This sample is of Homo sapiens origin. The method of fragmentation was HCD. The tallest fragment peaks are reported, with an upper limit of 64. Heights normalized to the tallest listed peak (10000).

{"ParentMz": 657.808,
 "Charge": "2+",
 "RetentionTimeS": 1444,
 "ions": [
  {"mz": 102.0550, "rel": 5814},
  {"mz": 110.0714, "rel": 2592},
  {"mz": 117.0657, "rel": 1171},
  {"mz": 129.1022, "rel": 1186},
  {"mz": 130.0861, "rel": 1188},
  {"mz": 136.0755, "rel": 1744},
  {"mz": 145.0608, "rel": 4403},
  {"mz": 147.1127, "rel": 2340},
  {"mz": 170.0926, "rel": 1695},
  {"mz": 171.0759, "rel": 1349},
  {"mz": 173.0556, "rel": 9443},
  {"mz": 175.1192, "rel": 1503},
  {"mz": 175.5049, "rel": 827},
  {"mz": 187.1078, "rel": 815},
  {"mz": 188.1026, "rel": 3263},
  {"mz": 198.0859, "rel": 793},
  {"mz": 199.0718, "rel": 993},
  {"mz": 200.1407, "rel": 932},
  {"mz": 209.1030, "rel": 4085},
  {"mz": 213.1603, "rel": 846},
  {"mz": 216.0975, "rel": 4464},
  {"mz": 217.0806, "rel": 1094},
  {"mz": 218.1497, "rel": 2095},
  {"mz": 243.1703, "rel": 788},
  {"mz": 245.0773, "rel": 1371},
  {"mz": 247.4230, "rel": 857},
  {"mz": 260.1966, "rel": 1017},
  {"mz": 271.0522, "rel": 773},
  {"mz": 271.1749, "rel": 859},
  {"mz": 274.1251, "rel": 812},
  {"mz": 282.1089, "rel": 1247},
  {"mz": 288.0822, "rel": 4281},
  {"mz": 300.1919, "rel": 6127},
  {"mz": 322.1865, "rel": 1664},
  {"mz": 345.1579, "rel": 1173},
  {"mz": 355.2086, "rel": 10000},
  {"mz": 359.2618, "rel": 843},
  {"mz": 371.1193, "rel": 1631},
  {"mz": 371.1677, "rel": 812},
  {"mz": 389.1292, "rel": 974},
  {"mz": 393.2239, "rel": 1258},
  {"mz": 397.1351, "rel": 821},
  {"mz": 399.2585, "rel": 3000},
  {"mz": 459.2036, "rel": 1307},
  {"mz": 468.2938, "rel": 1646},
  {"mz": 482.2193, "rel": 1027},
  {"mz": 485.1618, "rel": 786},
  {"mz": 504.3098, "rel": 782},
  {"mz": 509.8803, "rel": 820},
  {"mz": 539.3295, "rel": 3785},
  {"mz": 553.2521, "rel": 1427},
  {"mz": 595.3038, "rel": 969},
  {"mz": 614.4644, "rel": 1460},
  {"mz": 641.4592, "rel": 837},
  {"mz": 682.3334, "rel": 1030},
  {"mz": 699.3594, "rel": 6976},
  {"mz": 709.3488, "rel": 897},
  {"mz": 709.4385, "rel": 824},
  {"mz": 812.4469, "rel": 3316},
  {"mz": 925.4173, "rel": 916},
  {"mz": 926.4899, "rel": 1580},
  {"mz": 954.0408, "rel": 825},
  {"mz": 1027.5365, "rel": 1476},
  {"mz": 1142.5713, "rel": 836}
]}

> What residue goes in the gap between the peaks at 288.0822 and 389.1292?
For a gap of 101.0470, the match is threonine (T), with residue mass 101.0477.

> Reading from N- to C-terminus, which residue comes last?
Lysine, i.e. K.

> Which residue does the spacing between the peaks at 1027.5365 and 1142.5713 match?
The gap equals 115.0348 and corresponds to aspartate (D), which has a residue mass of 115.0269.

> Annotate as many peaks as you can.
y1 at 147.1127, y2 at 218.1497, y3 at 355.2086, y4 at 468.2938, y5 at 539.3295, y6 at 699.3594, y7 at 812.4469, y8 at 926.4899, y9 at 1027.5365, y10 at 1142.5713, b1 at 173.0556, b2 at 288.0822, b3 at 389.1292, y1-H2O at 129.1022, y1-NH3 at 130.0861, y2-H2O at 200.1407, y6-NH3 at 682.3334, b3-H2O at 371.1193, b4-H2O at 485.1618, a1 at 145.0608, internal-TN-CO at 188.1026, internal-TN-H2O at 198.0859, internal-DT-H2O at 199.0718, internal-HA at 209.1030, internal-TN at 216.0975, internal-DT at 217.0806, internal-AIH at 322.1865, internal-LC[Carbamidomethyl]A at 345.1579, internal-AIHA at 393.2239, internal-NLC[Carbamidomethyl]A at 459.2036, internal-C[Carbamidomethyl]AIH at 482.2193, immonium E at 102.0550, immonium H at 110.0714

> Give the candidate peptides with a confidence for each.
[Carbamyl]-EDTNLC[Carbamidomethyl]AIHAK - confident